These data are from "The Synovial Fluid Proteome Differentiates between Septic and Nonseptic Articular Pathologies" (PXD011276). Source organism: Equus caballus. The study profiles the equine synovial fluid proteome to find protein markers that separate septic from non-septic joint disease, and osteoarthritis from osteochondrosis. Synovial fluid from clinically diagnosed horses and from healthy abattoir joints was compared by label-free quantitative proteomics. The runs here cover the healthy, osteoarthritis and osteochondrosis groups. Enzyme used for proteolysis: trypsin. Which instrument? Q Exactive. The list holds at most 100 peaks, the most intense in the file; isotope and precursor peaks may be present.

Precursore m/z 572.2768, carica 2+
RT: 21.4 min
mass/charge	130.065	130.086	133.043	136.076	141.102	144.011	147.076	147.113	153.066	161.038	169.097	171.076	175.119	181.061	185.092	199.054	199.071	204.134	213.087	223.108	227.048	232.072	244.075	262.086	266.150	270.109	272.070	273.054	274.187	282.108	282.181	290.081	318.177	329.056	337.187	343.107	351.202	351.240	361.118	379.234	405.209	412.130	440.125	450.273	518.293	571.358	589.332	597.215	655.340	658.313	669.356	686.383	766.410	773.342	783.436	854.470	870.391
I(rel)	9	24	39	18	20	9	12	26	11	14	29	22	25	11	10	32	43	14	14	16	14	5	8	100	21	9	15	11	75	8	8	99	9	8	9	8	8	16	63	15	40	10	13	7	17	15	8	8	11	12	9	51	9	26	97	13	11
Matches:
  C(cam)EAPPAISNGK | 0.99
Monoisotopic mass: 1142.5390 Da
Intensity explained: 59%
Backbone bonds with an ion: 9 of 10
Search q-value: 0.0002
Protein: Sushi domain-containing protein (C4BPA, F7BSN5)
Residues: 180-190
Precursor neutral mass: 1142.539 Da
Interpreted peaks: 130.086 (y1-NH3); 133.043 (a1); 141.102 (internal AP-CO); 147.113 (y1); 169.097 (internal AP); 204.134 (y2); 262.086 (a2); 266.150 (internal APP); 272.070 (b2-H2O); 282.181 (internal PAI); 290.081 (b2); 318.177 (y3); 337.187 (internal APPA); 343.107 (b3-H2O); 361.118 (b3); 379.234 (internal PPAI); 405.209 (y4); 518.293 (y5); 589.332 (y6); 669.356 (y7-NH3); 686.383 (y7); 766.410 (y8-NH3); 783.436 (y8); 854.470 (y9)